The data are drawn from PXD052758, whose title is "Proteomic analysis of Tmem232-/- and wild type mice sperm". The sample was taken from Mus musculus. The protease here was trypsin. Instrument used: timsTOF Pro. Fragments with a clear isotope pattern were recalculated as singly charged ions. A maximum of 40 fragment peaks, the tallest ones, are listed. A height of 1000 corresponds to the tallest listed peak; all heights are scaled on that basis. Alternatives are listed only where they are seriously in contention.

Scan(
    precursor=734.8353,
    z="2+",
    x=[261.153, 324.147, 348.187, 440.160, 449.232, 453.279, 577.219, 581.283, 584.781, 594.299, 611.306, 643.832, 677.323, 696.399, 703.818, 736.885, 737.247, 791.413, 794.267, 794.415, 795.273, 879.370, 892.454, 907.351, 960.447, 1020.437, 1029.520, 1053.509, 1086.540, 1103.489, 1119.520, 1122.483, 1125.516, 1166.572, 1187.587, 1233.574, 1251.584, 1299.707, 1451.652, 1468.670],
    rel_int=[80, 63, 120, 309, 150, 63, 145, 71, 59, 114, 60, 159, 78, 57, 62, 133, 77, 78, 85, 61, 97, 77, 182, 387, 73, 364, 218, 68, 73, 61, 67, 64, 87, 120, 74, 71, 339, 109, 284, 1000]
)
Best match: [Acetyl]-MEHHC[Carbamidomethyl]GLITSNK (confidence 0.99)
PTMs: acetylation on the N-terminus and carbamidomethylation on C5 | Chemical formula: C60H97N19O20S2 | Bonds covered: 9 of 11 | From protein: von Willebrand factor A domain-containing protein 5A (Vwa5a, Q99KC8) | Protein positions: 1-12 | Species: Mus musculus | Observed mass: 1467.656 Da | Order not fixed by the main ion series: M1-E2, N11-K12
Fragment assignments:
1468.670 → parent
907.351 → b(7)
1020.437 → b(8)
440.160 → b(3)
1029.520 → y(9)
892.454 → y(8)
449.232 → y(4)
577.219 → b(4)
348.187 → y(3)
1166.572 → y(10)
794.267 → b(6)
261.153 → y(2)
737.247 → b(5)